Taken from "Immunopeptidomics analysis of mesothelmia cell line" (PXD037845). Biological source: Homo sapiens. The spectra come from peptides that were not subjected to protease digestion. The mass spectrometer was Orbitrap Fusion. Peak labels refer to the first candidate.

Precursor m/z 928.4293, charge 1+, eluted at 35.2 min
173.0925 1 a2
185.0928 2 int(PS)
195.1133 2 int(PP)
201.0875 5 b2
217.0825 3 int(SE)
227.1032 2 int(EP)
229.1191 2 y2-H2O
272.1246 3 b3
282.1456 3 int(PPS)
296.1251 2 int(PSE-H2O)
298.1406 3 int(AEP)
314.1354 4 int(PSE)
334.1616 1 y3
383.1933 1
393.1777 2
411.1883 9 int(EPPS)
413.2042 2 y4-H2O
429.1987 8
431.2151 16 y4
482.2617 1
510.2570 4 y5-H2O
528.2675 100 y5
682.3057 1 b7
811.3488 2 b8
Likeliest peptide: AEAEPPSEV, probability 99%
Modified residues: none
Molecular formula: C39H61N9O17
Theoretical neutral mass: 927.4185 Da
Precursor mass error: +3.8 ppm
Explained intensity: 93%
Organism: Homo sapiens
Precursor neutral mass: 927.422 Da
Order not fixed by the main ion series: A1-E2